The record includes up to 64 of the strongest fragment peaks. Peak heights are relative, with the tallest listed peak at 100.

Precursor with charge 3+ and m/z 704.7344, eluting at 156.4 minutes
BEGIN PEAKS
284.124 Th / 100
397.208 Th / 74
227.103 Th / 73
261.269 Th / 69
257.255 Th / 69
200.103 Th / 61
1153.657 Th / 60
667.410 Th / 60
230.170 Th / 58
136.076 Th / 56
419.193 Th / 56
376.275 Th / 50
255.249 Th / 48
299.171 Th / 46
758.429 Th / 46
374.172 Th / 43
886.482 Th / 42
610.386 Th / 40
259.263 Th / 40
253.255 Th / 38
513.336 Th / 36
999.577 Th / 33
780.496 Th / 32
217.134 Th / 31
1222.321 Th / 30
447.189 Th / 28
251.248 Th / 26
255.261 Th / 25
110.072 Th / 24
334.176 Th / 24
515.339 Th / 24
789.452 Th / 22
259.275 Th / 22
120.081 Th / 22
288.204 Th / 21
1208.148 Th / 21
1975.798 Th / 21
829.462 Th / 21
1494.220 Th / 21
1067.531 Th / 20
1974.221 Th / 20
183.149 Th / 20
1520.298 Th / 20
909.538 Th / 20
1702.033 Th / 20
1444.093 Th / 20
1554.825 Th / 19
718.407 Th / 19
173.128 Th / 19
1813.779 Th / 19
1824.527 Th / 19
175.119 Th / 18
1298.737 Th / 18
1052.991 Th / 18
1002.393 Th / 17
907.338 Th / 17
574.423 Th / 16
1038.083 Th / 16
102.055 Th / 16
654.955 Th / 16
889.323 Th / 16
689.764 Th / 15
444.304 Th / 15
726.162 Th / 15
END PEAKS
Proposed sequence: (+229.16)-TLAENAGLNPIATVTELR (highly likely, 90%)
Modifications: a TMT 6/10/11-plex tag on the N-terminus; Molecular formula: C89[13C]4H159N24[15N]O30; Theoretical neutral mass: 2111.1789 Da; Bonds covered: 10 of 17; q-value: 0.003
Labelled peaks: 102.055 (immonium E) | 175.119 (y1) | 230.170 (whole tag) | 288.204 (y2) | 444.304 (b2) | 515.339 (b3) | 718.407 (y6) | 758.429 (b5) | 789.452 (y7) | 829.462 (b6) | 886.482 (b7) | 999.577 (b8)

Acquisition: Organism: Mytilus galloprovincialis. Recorded for this sample: run type: fraction series; material: hemocytes; tmt mix: 5 control and 5 Vibrio splendidus infected pools; fraction: high pH fraction 5. The proteins were cleaved with trypsin. Measurements were performed with LTQ Orbitrap Elite as the instrument.